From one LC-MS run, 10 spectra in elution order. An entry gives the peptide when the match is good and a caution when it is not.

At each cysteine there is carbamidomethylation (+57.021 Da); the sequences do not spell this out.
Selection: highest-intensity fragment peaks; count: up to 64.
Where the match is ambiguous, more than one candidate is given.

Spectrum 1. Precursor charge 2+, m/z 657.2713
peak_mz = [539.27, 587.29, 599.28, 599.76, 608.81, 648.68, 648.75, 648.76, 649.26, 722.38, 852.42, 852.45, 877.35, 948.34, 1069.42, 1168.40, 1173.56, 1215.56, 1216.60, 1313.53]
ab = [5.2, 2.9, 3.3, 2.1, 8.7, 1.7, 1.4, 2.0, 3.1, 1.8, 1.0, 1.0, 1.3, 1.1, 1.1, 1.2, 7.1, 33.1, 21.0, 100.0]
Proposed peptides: {"RLS[Phospho]Y[Phospho]NTASNK": "about even", "RLS[Phospho]YNTAS[Phospho]NK": "less likely"}
The doubt is over which residue is modified.
Measured neutral mass: 1312.528 Da
Matched peaks (best match): parent-17^2 648.75; y7 877.35; b7-18 948.34; parent 1313.53

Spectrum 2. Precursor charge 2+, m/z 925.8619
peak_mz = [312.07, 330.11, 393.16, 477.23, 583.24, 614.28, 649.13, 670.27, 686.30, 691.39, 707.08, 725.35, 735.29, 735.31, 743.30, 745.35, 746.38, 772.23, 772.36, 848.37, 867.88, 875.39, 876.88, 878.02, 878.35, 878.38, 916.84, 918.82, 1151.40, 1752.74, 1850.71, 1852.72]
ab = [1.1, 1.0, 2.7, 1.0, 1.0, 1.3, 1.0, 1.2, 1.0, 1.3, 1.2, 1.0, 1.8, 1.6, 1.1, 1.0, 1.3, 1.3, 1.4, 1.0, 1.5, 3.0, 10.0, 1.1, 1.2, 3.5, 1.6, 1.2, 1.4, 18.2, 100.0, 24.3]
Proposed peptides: {"SYDQSLS[Phospho]DSSSHSQDK": "about even", "SYDQS[Phospho]LSDSSSHSQDK": "less likely", "S[Phospho]YDQSLSDSSSHSQDK": "less likely"}
The doubt is over which residue is modified.
Measured neutral mass: 1849.709 Da
Matched peaks (best match): y4 477.23; y5 614.28; y12-18^2 670.27; y13^2 743.30; y8 875.39; parent-98^2 876.88; b8-98 878.35; parent-18^2 916.84; parent 1850.71

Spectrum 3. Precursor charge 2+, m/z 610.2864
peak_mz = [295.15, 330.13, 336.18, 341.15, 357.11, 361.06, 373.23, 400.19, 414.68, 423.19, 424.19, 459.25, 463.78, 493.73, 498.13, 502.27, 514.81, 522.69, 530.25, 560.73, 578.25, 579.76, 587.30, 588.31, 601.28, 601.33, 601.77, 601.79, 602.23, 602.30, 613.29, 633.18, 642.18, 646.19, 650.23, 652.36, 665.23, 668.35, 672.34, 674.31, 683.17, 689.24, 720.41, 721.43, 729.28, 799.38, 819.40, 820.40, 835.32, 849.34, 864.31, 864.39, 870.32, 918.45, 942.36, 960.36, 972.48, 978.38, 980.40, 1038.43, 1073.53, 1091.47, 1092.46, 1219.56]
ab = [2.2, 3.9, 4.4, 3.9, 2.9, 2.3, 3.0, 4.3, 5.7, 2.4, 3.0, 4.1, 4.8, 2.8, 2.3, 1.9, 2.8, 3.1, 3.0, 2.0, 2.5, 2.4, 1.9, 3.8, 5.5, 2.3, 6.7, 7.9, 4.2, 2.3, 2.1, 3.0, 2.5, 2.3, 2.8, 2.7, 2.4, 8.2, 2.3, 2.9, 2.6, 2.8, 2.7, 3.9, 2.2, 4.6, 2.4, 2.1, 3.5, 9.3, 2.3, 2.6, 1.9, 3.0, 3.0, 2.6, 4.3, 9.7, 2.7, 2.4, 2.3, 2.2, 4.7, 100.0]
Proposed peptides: {"KLEY[Phospho]DSGSLK": "highly likely"}
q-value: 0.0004; Measured neutral mass: 1218.558 Da
Matched peaks: y6-18 588.31; parent-18^2 601.28; parent-17^2 601.77; b5 729.28; y7 849.34; b8-18 942.36; b8 960.36; y8 978.38; y9 1091.47; parent 1219.56

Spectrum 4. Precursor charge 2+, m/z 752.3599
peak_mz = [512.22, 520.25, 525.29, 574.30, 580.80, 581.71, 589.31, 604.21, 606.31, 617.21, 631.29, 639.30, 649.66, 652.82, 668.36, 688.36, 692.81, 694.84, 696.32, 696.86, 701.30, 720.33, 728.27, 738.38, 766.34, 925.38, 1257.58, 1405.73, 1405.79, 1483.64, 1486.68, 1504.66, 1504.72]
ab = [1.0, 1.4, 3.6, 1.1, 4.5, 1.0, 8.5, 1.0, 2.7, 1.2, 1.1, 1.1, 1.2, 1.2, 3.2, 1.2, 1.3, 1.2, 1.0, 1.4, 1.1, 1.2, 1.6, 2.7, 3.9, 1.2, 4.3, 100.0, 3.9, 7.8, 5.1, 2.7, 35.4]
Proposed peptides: {"LDQPGNLPGS[Phospho]NRR": "highly likely"}
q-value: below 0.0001; Measured neutral mass: 1502.705 Da
Matched peaks: y10-98^2 525.29; y11-98^2 589.31; y6-98 668.36; b7 738.38; y6 766.34; y11-18 1257.58

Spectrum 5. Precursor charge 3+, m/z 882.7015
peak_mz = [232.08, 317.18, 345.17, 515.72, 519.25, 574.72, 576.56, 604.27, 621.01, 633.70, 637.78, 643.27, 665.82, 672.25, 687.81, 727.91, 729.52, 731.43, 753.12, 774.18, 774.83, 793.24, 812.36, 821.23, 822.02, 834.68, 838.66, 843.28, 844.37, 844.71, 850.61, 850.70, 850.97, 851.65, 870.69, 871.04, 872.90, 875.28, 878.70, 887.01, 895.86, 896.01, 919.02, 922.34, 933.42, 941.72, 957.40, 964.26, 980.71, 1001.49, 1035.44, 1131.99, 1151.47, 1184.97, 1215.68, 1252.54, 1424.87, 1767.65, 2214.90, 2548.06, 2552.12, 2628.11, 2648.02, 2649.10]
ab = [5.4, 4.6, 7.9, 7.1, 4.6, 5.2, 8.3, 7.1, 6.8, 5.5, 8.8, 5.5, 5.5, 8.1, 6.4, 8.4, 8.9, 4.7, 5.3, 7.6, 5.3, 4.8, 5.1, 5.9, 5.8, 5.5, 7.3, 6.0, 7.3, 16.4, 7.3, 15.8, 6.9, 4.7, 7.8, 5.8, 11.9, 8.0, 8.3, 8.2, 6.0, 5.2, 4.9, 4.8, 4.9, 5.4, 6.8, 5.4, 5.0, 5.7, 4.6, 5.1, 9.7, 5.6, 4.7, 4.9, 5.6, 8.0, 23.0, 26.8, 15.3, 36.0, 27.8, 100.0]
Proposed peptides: {"GSSLSSESS[Phospho]PVSSPATNHSS[Phospho]PASTPK": "less likely", "GSSLSSESS[Phospho]PVSSPATNHSSPAST[Phospho]PK": "less likely", "GSSLSSESS[Phospho]PVSSPATNHS[Phospho]SPASTPK": "less likely", "GSSLSSES[Phospho]SPVSSPATNHSS[Phospho]PASTPK": "less likely"}
The doubt is over which residue is modified.
Measured neutral mass: 2645.083 Da
Matched peaks (best match): a4 317.18; b4 345.17; b6 519.25; y13^2 687.81; y15^2 774.83; y17^2 872.90; b23^2 1151.47; b22 2214.90

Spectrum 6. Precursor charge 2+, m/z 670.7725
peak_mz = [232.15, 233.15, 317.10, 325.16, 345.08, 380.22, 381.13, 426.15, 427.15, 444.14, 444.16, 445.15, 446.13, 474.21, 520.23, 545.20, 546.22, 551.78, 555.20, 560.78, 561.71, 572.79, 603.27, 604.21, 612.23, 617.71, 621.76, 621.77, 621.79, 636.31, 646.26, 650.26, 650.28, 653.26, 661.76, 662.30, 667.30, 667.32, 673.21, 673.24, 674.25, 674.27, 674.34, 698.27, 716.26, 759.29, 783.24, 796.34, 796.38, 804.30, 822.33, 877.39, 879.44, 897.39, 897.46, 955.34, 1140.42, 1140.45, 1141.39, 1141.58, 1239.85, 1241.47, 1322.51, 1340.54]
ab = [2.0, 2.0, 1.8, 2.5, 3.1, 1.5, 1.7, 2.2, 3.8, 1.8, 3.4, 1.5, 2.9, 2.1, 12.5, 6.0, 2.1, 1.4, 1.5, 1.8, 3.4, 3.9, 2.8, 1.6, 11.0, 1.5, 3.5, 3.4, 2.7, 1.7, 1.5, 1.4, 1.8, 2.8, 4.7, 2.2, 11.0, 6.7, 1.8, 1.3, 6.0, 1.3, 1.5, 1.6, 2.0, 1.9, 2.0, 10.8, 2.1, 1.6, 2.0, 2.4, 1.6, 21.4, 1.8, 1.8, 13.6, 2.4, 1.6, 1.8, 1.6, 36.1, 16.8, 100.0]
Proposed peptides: {"VTY[Phospho]TEFCQGR": "almost certain"}
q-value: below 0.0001; Measured neutral mass: 1339.530 Da
Matched peaks: internal TY[Phospho] 345.08; b3-18 426.15; b3 444.16; internal TY[Phospho]T 446.13; y4 520.23; b4 545.20; y8-18^2 561.71; y9-18^2 612.23; parent-98^2 621.77; y5-17 650.28; parent-18^2 661.76; y5 667.30; b5 674.25; y6 796.34; y7 897.39; y8 1140.42; y9 1241.47; parent 1340.54

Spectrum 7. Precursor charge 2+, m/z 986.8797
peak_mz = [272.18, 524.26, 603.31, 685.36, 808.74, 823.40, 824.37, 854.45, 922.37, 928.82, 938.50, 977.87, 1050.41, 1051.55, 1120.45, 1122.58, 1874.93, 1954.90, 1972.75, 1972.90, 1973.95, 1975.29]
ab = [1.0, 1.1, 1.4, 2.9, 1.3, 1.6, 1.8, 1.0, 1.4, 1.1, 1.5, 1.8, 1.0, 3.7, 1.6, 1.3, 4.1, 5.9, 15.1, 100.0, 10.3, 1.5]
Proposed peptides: {"AQCY[Phospho]MDTEQYEEAVR": "less likely", "AQCYMDT[Phospho]EQYEEAVR": "less likely", "AQCYMDTEQY[Phospho]EEAVR": "less likely"}
The doubt is over which residue is modified.
Measured neutral mass: 1971.745 Da
Matched peaks (best match): y5 603.31; parent-18^2 977.87; parent 1972.75

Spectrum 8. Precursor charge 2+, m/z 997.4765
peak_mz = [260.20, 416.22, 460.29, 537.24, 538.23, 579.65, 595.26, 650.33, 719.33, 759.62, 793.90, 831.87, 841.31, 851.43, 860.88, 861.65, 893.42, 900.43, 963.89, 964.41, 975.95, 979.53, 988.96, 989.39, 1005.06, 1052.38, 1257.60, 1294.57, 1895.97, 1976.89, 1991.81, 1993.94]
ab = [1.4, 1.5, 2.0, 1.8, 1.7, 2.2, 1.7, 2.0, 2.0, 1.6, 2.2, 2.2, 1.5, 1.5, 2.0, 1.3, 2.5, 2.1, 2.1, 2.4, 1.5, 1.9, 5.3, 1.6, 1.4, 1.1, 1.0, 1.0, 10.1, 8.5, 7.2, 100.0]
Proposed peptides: {"[Gln->pyro-Glu]-QPAQELS[Phospho]PTPGGTAHQALK": "about even", "[Gln->pyro-Glu]-QPAQELSPT[Phospho]PGGTAHQALK": "about even"}
The doubt is over which residue is modified.
Measured neutral mass: 1992.938 Da
Matched peaks (best match): y2 260.20; b5 537.24; b6 650.33; b7-98 719.33; y15^2 793.90; y17^2 893.42; y10 979.53; parent-17^2 988.96; parent 1993.94

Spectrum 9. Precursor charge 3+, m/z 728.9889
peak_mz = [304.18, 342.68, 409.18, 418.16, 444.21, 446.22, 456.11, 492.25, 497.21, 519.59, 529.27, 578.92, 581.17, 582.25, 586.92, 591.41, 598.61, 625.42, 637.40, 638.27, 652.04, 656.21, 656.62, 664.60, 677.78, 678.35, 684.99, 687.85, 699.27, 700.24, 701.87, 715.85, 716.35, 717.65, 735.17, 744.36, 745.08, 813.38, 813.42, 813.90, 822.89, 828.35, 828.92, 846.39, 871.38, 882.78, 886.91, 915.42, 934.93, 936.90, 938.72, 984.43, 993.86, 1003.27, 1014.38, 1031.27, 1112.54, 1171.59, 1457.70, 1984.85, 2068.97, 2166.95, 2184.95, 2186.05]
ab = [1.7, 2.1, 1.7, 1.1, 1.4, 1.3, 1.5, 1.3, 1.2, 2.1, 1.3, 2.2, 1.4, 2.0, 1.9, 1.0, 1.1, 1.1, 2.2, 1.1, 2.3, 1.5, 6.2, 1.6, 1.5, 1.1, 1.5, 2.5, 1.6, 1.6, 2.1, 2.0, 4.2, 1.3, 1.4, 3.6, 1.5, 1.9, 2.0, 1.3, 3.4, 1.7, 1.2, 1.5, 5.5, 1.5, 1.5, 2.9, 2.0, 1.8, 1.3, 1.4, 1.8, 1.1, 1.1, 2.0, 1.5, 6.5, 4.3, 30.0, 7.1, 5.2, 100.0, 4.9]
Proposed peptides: {"SLGGES[Phospho]SGGTTPVGSFHTEAAR": "about even", "SLGGESS[Phospho]GGTTPVGSFHTEAAR": "less likely"}
The doubt is over which residue is modified.
Measured neutral mass: 2183.945 Da
Matched peaks (best match): y6^2 342.68; b5 444.21; y5-18 529.27; y14^2 715.85; y15^2 744.36; y17^2 871.38; y18-98^2 886.91; y19-98^2 915.42; y20-17^2 984.43; b11 1014.38; b13-98 1112.54; y11 1171.59; y20 1984.85; parent 2184.95

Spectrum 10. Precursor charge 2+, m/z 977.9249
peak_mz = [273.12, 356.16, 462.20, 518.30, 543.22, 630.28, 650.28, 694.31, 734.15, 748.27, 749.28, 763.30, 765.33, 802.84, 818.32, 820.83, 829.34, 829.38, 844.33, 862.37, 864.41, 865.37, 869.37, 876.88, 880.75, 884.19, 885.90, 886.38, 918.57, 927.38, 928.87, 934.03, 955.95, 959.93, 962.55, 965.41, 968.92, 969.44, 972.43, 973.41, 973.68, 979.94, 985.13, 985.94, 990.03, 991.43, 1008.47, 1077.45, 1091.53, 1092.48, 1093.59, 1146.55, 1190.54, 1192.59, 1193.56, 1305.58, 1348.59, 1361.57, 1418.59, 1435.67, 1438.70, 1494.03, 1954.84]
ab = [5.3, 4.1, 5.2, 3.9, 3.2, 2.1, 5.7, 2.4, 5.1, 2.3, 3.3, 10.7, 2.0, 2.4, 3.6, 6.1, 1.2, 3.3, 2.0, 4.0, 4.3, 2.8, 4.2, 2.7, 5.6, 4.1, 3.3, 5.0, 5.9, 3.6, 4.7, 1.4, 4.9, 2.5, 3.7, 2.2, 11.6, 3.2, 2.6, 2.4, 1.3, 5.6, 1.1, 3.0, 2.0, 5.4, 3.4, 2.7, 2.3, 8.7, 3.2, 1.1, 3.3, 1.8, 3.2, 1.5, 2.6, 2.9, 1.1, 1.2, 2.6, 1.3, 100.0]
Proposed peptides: {"NASTFEDVTQVSSAY[Phospho]QK": "more likely than not"}
Measured neutral mass: 1953.835 Da
Matched peaks: b3 273.12; b4-18 356.16; b6 650.28; b7-17 748.27; y6 763.30; y7 862.37; y15-17^2 876.88; b9 965.41; parent-18^2 968.92; y8-18 972.43; y8-17 973.41; y10 1190.54; y11 1305.58; b13-18 1348.59; parent 1954.84

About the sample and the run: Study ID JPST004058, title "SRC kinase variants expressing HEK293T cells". Sampled organism(s): Homo sapiens. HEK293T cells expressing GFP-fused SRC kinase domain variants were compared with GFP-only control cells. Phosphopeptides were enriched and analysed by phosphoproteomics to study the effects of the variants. Recorded for this sample: strain: HEK293T; material: cell lysate; extract: TiO2 phosphopeptide enrichment. The digesting enzyme was trypsin.